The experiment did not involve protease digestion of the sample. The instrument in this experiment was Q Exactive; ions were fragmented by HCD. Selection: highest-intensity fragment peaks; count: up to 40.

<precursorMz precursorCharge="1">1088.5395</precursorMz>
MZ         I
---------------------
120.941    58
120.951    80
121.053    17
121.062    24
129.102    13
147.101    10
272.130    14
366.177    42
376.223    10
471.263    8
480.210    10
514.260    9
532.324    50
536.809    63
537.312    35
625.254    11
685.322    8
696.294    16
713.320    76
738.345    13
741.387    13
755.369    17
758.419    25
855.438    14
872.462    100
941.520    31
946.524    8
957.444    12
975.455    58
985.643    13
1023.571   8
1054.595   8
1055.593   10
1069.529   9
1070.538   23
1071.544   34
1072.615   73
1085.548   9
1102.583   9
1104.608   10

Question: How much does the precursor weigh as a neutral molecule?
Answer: 1087.532 Da [(m/z − 1.00728) × 1].

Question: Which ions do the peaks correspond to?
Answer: 376.223: y3 | 532.324: y4 | 685.322: a6 | 696.294: b6-NH3 | 713.320: b6 | 741.387: y6-NH3 | 758.419: y6 | 855.438: y7-NH3 | 872.462: y7 | 957.444: b8

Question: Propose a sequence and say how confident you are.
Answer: SENPERPFL (0.99)

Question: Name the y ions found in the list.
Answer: y3, y4, y6 and y7.

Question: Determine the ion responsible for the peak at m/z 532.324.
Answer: The peak at m/z 532.324 belongs to y4, i.e. the last 4 residues (RPFL), charge 1+.

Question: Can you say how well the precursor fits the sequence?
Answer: The calculated m/z comes out at 1088.5371, for an error of +2.2 ppm.

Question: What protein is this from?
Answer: Cyclin-T1 (CCNT1, O60563), residues 444 to 452.